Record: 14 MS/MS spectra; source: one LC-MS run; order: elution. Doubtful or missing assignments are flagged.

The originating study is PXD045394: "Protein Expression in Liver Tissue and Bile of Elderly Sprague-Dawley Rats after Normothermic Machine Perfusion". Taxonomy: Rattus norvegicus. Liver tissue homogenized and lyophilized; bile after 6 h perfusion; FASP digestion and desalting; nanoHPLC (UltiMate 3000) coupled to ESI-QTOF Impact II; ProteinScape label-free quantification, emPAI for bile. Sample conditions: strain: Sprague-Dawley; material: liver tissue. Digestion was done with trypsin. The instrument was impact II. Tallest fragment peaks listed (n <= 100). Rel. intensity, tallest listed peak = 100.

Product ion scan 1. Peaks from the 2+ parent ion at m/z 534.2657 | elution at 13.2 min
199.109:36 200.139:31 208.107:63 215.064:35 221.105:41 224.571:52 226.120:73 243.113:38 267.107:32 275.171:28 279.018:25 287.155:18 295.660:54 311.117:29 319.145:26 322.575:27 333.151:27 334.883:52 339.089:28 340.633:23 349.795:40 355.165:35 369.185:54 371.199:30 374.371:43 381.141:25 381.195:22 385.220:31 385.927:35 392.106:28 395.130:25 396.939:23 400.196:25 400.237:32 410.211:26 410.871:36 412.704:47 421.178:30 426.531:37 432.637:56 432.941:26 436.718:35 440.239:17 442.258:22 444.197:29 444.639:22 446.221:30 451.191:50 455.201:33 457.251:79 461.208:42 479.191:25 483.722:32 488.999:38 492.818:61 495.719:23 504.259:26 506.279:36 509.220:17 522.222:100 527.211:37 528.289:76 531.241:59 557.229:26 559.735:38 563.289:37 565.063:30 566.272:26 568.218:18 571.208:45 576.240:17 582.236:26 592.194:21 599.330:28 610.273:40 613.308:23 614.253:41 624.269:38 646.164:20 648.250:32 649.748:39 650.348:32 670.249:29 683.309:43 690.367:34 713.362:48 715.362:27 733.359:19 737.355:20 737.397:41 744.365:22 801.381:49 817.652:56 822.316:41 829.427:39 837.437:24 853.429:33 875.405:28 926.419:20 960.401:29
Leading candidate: EPQNAAGAPGR
Conf.: 98%
Runners-up: -
Explained intensity: 16%; Precursor neutral mass: 1066.517 Da
Fragment annotation: {"199.11": "a2", "355.17": "b3", "400.24": "y4", "412.70": "y9-NH3++", "451.19": "b4-H2O", "457.25": "y5", "522.22": "b5-H2O", "528.29": "y6", "599.33": "y7", "713.36": "y8", "875.41": "b10-H2O"}

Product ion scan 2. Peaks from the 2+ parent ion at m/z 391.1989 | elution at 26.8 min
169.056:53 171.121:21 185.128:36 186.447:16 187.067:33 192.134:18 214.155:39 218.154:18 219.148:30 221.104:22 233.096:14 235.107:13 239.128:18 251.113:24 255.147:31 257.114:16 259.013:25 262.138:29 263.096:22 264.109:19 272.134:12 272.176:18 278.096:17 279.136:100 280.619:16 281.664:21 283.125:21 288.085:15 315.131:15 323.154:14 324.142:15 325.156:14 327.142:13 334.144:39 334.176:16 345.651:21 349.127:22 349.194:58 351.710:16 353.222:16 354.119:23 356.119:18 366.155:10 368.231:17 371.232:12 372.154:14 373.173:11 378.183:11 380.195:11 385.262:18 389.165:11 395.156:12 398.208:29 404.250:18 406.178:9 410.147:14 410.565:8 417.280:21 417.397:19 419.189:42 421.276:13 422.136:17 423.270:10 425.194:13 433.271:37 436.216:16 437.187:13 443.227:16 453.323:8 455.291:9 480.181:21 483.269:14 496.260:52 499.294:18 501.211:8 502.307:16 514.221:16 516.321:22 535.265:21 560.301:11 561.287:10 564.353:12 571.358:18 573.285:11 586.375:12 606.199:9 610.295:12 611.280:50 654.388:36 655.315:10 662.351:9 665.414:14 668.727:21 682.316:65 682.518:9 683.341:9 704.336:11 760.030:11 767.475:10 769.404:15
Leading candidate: VADFMAK
Conf.: 80%
Runners-up: other (confidence 20%)
Precursor neutral mass: 780.383 Da
Fragment annotation: {"218.15": "y2", "349.19": "y3", "496.26": "y4", "611.28": "y5", "682.32": "y6"}

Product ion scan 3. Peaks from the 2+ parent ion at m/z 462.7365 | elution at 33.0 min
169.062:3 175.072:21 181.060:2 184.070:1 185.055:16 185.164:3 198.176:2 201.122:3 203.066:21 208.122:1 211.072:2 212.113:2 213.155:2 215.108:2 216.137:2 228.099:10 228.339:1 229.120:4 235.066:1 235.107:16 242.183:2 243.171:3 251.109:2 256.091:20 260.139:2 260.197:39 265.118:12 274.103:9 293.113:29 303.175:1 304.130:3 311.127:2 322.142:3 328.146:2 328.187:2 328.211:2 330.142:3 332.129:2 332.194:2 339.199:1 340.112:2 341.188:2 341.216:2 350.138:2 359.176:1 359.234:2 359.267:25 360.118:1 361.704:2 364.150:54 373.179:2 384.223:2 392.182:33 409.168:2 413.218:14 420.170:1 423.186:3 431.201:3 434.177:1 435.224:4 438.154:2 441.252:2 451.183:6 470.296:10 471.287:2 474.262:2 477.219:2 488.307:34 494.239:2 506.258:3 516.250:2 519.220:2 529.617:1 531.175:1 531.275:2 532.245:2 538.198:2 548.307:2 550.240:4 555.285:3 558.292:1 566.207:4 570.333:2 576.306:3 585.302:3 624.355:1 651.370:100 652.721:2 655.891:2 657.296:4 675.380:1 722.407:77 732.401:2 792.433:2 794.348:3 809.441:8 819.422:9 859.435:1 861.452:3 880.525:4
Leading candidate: DSAYEVIK
Conf.: 99%
Runners-up: -
Explained intensity: 74%; Precursor neutral mass: 923.458 Da
Fragment annotation: {"175.07": "a2", "185.06": "b2-H2O", "203.07": "b2", "235.11": "int(AY)", "243.17": "y2-NH3", "256.09": "b3-H2O", "260.20": "y2", "265.12": "int(YE-CO)", "274.10": "b3", "293.11": "int(YE)", "304.13": "int(SAY-H2O)", "322.14": "int(SAY)", "359.27": "y3", "361.70": "y6++", "364.15": "int(AYE)", "392.18": "int(YEV)", "451.18": "int(SAYE)", "470.30": "y4-H2O", "488.31": "y4", "566.21": "b5", "651.37": "y5", "722.41": "y6", "809.44": "y7"}

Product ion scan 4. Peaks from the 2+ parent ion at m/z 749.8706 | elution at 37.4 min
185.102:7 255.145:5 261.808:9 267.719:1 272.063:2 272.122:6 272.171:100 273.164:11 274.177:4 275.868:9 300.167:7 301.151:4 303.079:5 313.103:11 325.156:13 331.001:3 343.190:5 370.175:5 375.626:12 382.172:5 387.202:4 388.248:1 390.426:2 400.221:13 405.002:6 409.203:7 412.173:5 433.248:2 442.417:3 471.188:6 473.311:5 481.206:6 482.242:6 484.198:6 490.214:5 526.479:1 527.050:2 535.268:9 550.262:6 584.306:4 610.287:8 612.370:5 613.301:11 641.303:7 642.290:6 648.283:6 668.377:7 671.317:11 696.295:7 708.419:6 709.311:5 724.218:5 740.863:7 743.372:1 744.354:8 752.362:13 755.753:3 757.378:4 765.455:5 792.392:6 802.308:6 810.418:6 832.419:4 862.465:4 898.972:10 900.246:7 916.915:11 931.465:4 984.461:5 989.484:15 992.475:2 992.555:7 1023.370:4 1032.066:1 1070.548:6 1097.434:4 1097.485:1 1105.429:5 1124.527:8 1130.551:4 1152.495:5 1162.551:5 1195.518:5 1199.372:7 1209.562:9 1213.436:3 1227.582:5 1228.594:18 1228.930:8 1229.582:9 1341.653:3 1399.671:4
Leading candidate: VGSNASQLAHFDPR
Conf.: 50%
Runners-up: other (confidence 50%)
Precursor neutral mass: 1497.727 Da
Fragment annotation: {"255.15": "y2-NH3", "272.17": "y2", "370.18": "y3-NH3", "387.20": "y3", "400.22": "int(ASQL)", "671.32": "y5", "740.86": "p-H2O++", "757.38": "b8", "810.42": "b9-H2O", "1070.55": "y9", "1124.53": "y10-NH3", "1209.56": "b12-H2O", "1227.58": "b12", "1399.67": "y13"}

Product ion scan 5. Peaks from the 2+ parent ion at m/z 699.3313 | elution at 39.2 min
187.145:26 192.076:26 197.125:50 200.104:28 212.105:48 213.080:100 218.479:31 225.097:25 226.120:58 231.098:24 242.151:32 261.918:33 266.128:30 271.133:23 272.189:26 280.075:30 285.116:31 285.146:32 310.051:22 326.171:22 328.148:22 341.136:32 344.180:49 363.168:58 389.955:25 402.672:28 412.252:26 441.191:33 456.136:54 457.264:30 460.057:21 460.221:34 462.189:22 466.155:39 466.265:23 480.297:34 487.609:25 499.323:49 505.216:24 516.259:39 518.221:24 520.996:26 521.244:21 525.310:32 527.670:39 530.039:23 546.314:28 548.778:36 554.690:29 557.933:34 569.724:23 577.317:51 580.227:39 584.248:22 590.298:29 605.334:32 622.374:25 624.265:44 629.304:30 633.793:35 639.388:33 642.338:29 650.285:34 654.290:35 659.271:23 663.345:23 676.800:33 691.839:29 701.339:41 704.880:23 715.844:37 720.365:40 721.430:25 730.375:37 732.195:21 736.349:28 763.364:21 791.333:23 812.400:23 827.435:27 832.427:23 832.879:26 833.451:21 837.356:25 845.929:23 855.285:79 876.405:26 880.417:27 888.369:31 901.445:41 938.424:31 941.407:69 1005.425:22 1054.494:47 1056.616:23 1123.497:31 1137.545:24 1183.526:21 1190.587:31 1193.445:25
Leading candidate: ITELYQENEMK
Conf.: 60%
Runners-up: other (confidence 40%)
Precursor neutral mass: 1396.648 Da
Fragment annotation: {"187.15": "a2", "197.13": "b2-H2O", "326.17": "b3-H2O", "344.18": "b3", "457.26": "b4", "521.24": "y4", "633.79": "y10-H2O++", "650.29": "y5", "730.38": "b6-H2O", "941.41": "y7", "1054.49": "y8", "1183.53": "y9"}

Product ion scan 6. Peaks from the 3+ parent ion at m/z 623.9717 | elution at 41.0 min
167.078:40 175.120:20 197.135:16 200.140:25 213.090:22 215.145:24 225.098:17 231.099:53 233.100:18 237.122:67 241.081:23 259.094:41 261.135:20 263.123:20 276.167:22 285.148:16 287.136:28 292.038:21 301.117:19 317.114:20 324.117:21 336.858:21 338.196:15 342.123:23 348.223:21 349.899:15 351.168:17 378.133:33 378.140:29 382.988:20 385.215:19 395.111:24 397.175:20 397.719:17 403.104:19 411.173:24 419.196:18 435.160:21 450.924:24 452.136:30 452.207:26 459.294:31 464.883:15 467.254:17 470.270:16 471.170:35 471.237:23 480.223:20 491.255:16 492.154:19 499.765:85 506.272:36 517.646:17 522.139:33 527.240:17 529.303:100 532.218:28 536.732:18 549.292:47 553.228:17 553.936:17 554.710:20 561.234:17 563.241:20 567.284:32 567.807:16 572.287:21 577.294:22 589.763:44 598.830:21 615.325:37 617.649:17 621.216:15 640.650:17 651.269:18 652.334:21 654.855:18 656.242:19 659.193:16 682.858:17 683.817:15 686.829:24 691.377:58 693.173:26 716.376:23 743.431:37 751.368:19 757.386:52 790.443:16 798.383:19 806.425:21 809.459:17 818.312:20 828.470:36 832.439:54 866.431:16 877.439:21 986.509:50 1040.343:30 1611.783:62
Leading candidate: EEETGQVVGFHQPGSIR
Conf.: 99%
Runners-up: -
Explained intensity: 22%; Protein: Dimethylglycine dehydrogenase, mitochondrial (Dmgdh, Q63342); Precursor neutral mass: 1868.893 Da
Fragment annotation: {"175.12": "y1", "231.10": "a2", "241.08": "b2-H2O", "259.09": "b2", "287.14": "int(TGQ)", "397.72": "y7++", "471.17": "b4-H2O", "491.26": "y9-NH3++", "499.77": "y9++", "529.30": "y5", "549.29": "y10++", "598.83": "y11++", "682.86": "y13-NH3++", "691.38": "y13++", "806.43": "y15++"}

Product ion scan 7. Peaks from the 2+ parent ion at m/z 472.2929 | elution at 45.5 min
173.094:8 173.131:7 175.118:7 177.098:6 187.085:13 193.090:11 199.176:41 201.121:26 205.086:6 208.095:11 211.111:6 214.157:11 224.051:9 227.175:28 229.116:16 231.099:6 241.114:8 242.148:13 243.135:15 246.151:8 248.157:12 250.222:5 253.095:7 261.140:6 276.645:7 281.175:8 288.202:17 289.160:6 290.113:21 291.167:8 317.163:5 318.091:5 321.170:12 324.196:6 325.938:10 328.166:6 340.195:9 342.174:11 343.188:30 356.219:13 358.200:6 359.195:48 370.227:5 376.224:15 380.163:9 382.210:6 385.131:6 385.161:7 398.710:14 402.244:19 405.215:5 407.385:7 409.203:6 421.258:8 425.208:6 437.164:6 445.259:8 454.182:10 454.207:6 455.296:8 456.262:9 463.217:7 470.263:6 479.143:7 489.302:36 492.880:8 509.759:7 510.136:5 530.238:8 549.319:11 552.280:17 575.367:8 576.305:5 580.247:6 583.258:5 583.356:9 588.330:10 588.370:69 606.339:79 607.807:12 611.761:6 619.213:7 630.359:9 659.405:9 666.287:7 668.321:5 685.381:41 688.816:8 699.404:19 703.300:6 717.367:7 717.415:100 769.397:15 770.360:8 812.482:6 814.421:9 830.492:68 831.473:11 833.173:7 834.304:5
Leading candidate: ILEVLQTK
Conf.: 99%
Runners-up: -
Explained intensity: 32%; Protein: Triokinase/FMN cyclase (Tkfc, Q4KLZ6); Precursor neutral mass: 942.571 Da
Fragment annotation: {"227.18": "b2", "248.16": "y2", "356.22": "b3", "359.20": "y3-NH3", "376.22": "y3", "455.30": "b4", "470.26": "int(EVLQ)", "489.30": "y4", "588.37": "y5", "699.40": "y6-H2O", "717.42": "y6", "812.48": "y7-H2O", "830.49": "y7"}

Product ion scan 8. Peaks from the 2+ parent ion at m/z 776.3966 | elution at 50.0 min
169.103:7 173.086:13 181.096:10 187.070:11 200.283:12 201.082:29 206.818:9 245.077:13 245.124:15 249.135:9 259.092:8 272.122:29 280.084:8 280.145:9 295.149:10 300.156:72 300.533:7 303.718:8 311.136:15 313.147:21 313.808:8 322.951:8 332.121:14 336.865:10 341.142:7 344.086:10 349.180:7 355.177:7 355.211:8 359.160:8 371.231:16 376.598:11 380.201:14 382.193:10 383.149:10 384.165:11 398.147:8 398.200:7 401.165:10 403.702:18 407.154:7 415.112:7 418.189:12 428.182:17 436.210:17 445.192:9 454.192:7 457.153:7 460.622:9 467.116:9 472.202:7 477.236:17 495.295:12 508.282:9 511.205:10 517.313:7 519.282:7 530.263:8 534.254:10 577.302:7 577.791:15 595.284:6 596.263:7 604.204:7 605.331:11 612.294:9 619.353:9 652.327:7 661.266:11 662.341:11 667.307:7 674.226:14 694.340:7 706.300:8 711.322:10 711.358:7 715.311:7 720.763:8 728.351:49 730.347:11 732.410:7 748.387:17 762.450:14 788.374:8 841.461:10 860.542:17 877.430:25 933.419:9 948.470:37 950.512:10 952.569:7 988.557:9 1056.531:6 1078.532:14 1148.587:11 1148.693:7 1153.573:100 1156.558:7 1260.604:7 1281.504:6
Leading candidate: ADIVPTNIPHMTSR
Conf.: 75%
Runners-up: other (confidence 25%)
Precursor neutral mass: 1550.779 Da
Fragment annotation: {"187.07": "b2", "245.12": "y2-NH3", "300.16": "b3", "577.30": "y10++", "694.34": "b7-NH3", "711.32": "y6-NH3", "711.36": "b7", "728.35": "y6", "1056.53": "y9", "1153.57": "y10"}

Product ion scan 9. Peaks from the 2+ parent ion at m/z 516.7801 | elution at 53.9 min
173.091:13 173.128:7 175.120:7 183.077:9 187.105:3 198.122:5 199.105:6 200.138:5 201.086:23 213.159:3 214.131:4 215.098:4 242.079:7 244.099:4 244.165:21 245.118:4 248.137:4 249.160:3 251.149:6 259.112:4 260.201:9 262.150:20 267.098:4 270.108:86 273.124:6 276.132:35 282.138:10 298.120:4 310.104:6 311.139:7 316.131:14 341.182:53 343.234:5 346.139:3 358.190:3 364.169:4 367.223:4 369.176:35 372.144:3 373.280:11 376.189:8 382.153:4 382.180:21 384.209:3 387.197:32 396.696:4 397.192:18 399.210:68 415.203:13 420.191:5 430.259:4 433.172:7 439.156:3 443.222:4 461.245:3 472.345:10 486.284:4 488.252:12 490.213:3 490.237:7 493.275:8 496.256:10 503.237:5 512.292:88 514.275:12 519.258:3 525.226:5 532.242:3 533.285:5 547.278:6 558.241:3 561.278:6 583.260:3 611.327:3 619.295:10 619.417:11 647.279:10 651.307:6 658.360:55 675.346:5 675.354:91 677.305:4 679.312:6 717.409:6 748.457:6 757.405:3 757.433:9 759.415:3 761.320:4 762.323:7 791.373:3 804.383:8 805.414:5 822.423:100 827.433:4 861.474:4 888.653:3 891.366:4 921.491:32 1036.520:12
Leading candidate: FQVPMSVPK
Conf.: 50%
Runners-up: other (confidence 50%)
Precursor neutral mass: 1031.546 Da
Fragment annotation: {"244.17": "y2", "248.14": "a2", "259.11": "b2-NH3", "276.13": "b2", "343.23": "y3", "430.26": "y4", "658.36": "y6", "757.43": "y7"}

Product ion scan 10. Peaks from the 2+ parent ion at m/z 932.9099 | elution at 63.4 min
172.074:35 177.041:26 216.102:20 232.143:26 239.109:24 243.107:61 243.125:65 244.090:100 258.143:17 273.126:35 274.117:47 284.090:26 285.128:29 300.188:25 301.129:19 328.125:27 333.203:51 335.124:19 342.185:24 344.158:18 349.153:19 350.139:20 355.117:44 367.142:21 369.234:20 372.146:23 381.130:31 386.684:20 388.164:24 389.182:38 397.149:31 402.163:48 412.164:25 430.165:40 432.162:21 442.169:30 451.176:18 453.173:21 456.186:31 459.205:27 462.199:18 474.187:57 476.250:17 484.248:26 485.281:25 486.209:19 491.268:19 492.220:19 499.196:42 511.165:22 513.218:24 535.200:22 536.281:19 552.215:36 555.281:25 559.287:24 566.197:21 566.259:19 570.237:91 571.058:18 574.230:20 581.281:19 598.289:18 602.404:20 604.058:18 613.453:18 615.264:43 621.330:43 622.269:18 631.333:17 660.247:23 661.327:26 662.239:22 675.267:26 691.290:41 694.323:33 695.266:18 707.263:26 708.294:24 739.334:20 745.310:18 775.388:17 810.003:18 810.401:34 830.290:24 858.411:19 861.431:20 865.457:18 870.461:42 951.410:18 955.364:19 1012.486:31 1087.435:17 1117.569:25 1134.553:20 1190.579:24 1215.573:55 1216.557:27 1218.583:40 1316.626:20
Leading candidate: AGNEFMGFSNATFQSEK
Conf.: 40%
Runners-up: other (confidence 60%)
Precursor neutral mass: 1863.805 Da
Fragment annotation: {"243.11": "b3", "258.14": "y2-H2O", "344.16": "a4", "372.15": "b4", "810.40": "y7", "1215.57": "y11"}

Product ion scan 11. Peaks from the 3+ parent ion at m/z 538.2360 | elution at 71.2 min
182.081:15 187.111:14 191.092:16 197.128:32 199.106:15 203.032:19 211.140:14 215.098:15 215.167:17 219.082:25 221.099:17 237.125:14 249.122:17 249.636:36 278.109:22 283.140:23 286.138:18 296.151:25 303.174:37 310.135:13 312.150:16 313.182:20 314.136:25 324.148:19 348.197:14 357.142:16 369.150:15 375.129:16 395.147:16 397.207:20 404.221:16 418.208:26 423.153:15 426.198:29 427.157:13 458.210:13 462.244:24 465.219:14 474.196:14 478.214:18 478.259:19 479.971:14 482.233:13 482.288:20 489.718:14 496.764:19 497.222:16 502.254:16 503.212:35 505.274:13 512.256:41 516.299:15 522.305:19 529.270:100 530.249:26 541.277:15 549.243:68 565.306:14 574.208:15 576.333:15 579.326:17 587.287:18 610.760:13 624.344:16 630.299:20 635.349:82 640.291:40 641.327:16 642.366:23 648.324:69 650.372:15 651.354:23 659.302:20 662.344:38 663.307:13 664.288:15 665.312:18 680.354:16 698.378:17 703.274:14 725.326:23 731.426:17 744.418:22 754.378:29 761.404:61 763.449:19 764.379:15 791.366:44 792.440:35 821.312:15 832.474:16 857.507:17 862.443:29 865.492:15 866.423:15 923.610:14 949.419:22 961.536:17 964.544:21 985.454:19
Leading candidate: MSPEEFTEIMN(deam)QR
Conf.: 60%
Runners-up: other (confidence 40%)
Precursor neutral mass: 1611.686 Da
Fragment annotation: {"219.08": "b2", "303.17": "y2", "418.21": "y3", "427.16": "b4-H2O", "549.24": "y4", "574.21": "b5", "640.29": "y10-H2O++", "703.27": "b6-H2O", "791.37": "y6"}

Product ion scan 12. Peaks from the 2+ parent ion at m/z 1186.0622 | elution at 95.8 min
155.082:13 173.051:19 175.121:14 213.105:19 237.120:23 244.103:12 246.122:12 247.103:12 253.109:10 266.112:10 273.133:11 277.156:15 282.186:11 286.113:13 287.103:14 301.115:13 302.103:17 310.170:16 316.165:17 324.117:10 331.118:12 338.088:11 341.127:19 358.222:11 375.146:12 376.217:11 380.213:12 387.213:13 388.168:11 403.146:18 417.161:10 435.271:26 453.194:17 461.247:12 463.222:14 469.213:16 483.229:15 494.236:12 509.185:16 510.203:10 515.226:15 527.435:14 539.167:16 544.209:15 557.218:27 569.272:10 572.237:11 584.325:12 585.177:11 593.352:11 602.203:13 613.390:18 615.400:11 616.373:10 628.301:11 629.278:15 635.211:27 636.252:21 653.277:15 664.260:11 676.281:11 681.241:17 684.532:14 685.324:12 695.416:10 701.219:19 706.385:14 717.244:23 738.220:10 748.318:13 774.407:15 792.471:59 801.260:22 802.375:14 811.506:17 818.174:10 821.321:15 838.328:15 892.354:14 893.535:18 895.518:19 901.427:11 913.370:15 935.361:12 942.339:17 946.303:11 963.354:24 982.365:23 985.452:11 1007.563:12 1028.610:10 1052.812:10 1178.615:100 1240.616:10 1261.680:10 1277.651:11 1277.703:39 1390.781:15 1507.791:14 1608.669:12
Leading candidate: YTEDGNWDLVGNNTPIFFIR
Conf.: 99%
Runners-up: -
Explained intensity: 25%; Precursor neutral mass: 2370.110 Da
Fragment annotation: {"175.12": "y1", "237.12": "a2", "286.11": "int(GNN)", "403.15": "int(TEDG)", "435.27": "y3", "509.19": "b4", "695.42": "y5", "792.47": "y6", "893.54": "y7", "963.35": "b8-H2O", "1007.56": "y8", "1178.62": "y10", "1277.70": "y11", "1390.78": "y12"}

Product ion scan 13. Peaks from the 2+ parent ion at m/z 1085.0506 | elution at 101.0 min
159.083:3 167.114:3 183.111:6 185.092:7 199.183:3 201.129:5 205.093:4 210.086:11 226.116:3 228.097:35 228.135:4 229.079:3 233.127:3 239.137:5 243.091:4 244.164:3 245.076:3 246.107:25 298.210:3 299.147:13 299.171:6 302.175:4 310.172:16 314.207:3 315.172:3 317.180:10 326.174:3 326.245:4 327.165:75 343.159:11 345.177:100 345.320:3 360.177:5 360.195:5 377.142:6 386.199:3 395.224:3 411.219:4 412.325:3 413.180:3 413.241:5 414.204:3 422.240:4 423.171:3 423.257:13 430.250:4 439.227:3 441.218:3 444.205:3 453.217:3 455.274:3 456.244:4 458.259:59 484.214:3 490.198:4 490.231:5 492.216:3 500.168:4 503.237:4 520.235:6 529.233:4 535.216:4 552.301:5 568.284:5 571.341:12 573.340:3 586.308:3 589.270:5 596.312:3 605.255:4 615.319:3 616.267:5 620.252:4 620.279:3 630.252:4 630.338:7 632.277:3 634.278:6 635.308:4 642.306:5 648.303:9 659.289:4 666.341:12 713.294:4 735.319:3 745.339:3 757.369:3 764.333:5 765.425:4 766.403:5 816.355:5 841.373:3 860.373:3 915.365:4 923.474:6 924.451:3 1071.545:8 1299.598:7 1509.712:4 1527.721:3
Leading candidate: (carb)-TTVLLADINDFGTVNEIYK
Conf.: 90%
Runners-up: -
Explained intensity: 57%; Precursor neutral mass: 2168.087 Da
Fragment annotation: {"228.10": "b2-H2O", "228.14": "int(IN)", "246.11": "b2", "298.21": "int(LLA)", "310.17": "y2", "314.21": "int(TVL)", "317.18": "a3", "327.17": "b3-H2O", "343.16": "int(DIN)", "345.18": "b3", "377.14": "int(NDF)", "423.26": "y3", "444.21": "int(TVNE)", "456.24": "int(VNEI)", "458.26": "b4", "520.24": "int(NEIY)", "552.30": "y4", "571.34": "b5", "666.34": "y5", "923.47": "y8", "1299.60": "y11", "1509.71": "y13-H2O", "1527.72": "y13"}

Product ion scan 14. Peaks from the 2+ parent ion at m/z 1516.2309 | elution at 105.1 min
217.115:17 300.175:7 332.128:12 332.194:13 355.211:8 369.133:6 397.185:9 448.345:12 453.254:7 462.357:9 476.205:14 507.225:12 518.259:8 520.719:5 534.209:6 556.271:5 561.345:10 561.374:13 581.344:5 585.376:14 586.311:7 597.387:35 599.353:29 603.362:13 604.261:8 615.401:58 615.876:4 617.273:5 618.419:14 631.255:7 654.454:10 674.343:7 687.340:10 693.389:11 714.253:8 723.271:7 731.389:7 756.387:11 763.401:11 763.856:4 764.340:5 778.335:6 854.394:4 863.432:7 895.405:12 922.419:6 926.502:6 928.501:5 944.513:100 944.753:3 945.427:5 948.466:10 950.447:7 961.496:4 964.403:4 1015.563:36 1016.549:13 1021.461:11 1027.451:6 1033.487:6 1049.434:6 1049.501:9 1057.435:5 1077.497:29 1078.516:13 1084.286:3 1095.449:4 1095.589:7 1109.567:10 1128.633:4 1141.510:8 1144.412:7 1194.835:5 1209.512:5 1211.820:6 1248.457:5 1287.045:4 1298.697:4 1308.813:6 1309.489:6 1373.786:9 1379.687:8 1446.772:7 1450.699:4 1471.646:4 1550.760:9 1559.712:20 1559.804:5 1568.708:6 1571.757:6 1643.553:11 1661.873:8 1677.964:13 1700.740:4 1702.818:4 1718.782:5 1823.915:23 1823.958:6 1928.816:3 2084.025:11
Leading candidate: LAFWLMDAEMYTNMSVLAPFTPVIDR
Conf.: 85%
Runners-up: other (confidence 15%)
Explained intensity: 30%; Protein: 1,4-alpha-glucan branching enzyme (Gbe1, A0A0G2JTB2); Precursor neutral mass: 3030.447 Da
Fragment annotation: {"332.13": "int(AEM)", "332.19": "b3", "581.34": "y5-H2O", "599.35": "y5", "926.50": "y8-H2O", "944.51": "y8", "948.47": "b8", "1015.56": "y9", "1033.49": "y18-H2O++", "1049.50": "a9", "1077.50": "b9", "1128.63": "y10", "1450.70": "y25-H2O++", "1559.80": "y14", "1568.71": "b13-H2O", "1700.74": "b14-NH3", "1823.92": "y16", "2084.03": "y18"}